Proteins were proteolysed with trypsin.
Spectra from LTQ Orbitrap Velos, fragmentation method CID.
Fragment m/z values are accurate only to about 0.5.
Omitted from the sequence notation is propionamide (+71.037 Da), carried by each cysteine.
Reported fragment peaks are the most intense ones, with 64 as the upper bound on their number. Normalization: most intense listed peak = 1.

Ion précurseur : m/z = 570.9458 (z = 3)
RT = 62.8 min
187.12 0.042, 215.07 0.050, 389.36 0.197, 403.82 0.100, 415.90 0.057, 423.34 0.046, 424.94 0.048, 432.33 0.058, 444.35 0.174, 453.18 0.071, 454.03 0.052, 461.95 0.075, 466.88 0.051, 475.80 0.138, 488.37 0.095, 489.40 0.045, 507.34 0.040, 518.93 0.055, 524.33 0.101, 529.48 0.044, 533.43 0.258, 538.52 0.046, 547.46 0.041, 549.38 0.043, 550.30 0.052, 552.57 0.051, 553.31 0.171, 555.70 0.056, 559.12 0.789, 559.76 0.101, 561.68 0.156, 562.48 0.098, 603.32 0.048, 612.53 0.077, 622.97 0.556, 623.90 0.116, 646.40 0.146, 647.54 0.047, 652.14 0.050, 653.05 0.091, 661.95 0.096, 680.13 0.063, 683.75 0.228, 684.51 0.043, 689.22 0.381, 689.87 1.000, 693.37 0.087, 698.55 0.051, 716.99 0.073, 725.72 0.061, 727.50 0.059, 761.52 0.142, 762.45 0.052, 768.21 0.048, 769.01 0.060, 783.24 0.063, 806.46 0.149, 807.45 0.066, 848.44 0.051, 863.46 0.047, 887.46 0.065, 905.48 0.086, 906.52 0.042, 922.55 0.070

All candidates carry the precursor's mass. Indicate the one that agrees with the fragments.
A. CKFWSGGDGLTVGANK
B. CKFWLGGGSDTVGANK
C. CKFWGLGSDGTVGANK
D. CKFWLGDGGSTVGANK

CKFWGLGSDGTVGANK, option C.

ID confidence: almost certain, 99%
Explained peaks: y4 389.36 | b6^2 403.82 | y9^2 424.94 | y10-H2O^2 444.35 | b8^2 475.80 | y5 488.37 | b9-H2O^2 524.33 | b9^2 533.43 | y12^2 538.52 | b10^2 561.68 | b11^2 612.53 | y7 646.40 | y7 isotope 647.54 | b12-H2O^2 653.05 | b12^2 661.95 | b13^2 689.87 | b5 693.37 | y8 761.52 | y8 isotope 762.45 | y15^2 769.01 | b6 806.46 | b6 isotope 807.45 | y9 848.44 | b7 863.46 | y10-H2O 887.46 | y10 905.48 | y10 isotope 906.52